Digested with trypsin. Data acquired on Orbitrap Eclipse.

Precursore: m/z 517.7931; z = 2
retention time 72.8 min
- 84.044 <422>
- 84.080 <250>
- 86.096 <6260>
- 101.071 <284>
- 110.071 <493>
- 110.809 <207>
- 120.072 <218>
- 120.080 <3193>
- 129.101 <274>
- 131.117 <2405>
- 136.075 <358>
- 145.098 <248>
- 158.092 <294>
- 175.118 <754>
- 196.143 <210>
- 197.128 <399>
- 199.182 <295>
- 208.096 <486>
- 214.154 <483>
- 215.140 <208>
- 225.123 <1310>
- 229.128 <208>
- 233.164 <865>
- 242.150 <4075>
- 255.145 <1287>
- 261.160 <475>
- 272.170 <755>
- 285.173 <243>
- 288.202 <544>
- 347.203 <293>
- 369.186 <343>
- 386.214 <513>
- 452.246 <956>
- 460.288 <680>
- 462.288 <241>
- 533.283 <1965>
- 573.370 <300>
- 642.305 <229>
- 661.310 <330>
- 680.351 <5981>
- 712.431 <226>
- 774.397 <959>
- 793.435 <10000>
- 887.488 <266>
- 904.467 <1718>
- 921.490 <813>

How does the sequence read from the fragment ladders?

The uncharged mass of the precursor at m/z 517.7931 (2+) is 1033.572 Da.

Reading from the C-terminal end, the y series starts at water plus a proton (19.018):
y1 175.118: +156.100 = R
y2 272.170: +97.052 = P
y3 386.214: +114.044 = N
y4 533.283: +147.069 = F
y5 680.351: +147.068 = F
y6 793.435: +113.084 = L/I
y7 921.490: +128.055 = Q
Last y ion to MH+: 113.09 = L/I

The peptide that matches is LQIFFNPR, with a calculated mass of 1033.571 Da. Note that the steps do not separate L from I.

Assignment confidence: 0.99
Fragment annotation:
  84.044 Imm-Q-NH3
  86.096 Imm-L/I
  101.071 Imm-Q
  120.080 Imm-F
  158.092 y1-NH3
  175.118 y1
  214.154 a2
  225.123 b2-NH3
  233.164 internal IF-CO
  242.150 b2
  255.145 y2-NH3
  261.160 internal IF
  272.170 y2
  369.186 y3-NH3
  386.214 y3
  533.283 y4
  680.351 y5
  793.435 y6
  904.467 y7-NH3
  921.490 y7